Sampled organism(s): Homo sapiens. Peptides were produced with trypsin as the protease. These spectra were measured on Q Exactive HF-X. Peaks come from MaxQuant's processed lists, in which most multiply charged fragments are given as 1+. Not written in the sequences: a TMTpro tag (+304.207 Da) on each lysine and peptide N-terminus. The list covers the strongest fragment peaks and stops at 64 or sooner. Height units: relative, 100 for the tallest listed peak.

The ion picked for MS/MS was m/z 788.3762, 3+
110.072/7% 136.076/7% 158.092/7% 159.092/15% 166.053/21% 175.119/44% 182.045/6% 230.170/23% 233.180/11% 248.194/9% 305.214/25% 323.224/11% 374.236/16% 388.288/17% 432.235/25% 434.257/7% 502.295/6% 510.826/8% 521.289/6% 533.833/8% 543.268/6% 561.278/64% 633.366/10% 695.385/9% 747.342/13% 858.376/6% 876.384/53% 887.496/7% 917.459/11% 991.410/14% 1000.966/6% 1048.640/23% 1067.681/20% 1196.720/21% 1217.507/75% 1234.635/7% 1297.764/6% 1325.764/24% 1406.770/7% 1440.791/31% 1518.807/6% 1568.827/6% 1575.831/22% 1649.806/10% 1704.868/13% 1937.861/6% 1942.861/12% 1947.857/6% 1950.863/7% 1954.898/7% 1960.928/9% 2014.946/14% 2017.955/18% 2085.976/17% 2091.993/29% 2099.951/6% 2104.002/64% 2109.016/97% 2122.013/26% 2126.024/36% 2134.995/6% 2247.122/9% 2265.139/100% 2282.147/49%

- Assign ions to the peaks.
  1217.507 y10
561.278 y4
876.384 y7
175.119 y1
305.214 whole tag
432.235 y3
1048.640 b4-H3PO4
159.092 immonium W
991.410 y8
747.342 y6
1704.868 b10-H3PO4
917.459 b11-H3PO4++
1649.806 y11
695.385 b7-H3PO4++
158.092 y1-NH3
2099.951 b12-H2O
1518.807 b8-H3PO4
502.295 b2-H3PO4
543.268 y4-H2O
858.376 y7-H2O

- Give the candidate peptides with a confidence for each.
  S(ph)QNKPEDEADEWAR
Reliability: confident
Close rivals: n/a